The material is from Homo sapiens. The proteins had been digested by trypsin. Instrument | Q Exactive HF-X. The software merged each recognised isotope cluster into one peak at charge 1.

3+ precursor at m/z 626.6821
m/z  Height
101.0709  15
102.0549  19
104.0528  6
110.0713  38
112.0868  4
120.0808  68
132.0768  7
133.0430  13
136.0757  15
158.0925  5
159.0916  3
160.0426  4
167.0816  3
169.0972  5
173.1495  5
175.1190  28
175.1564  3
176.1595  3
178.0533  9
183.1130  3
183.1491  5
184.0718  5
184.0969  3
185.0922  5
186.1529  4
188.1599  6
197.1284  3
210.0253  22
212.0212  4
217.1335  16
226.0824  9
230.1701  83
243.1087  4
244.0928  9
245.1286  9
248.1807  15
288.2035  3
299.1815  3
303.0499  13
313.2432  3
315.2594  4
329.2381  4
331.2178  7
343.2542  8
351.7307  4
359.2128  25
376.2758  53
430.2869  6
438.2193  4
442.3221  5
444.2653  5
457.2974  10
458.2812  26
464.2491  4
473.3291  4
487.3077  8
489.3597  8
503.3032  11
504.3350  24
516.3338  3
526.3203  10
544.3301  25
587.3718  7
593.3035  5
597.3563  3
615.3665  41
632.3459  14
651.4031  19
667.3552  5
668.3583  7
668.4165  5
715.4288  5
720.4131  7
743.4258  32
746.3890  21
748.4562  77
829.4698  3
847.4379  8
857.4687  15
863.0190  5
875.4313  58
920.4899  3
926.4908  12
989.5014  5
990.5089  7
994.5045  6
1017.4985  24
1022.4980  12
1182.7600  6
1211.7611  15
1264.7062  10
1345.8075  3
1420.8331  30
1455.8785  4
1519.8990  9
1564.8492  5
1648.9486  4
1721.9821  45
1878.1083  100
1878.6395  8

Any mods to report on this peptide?
Yes, the following: a TMT 6/10/11-plex tag on the N-terminus, carbamidomethylation on C7 and a TMT 6/10/11-plex tag on K12.

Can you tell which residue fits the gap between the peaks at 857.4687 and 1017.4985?
A residue mass of 160.0306, that of cysteine (C) with carbamidomethylation, matches the observed gap of 160.0298.

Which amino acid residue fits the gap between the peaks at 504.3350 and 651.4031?
Subtraction gives 147.0681, which matches the residue mass of phenylalanine (F) (147.0684).

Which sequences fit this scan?
(tmt)-LNSAQNC(cam)LPFQK(tmt) [confident]

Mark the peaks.
101.0709 -> immonium Q, 120.0808 -> immonium F, 133.0430 -> immonium C(cam), 230.1701 -> intact tag, 315.2594 -> a1, 343.2542 -> b1, 376.2758 -> y1, 457.2974 -> b2, 487.3077 -> y2-NH3, 504.3350 -> y2, 516.3338 -> a3, 526.3203 -> b3-H2O, 544.3301 -> b3, 587.3718 -> a4, 597.3563 -> b4-H2O, 615.3665 -> b4, 632.3459 -> y8 2+, 651.4031 -> y3, 715.4288 -> a5, 743.4258 -> b5, 748.4562 -> y4, 829.4698 -> a6, 857.4687 -> b6, 989.5014 -> a7, 1017.4985 -> b7

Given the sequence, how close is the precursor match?
By calculation the m/z is 626.6818, which means an error of +0.5 ppm.

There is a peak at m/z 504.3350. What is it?
The annotation at m/z 504.3350 is y2, which stands for the last 2 residues (QK), charge 1+.

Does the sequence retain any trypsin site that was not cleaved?
None present.

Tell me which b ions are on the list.
b1, b2, b3, b4, b5, b6 and b7.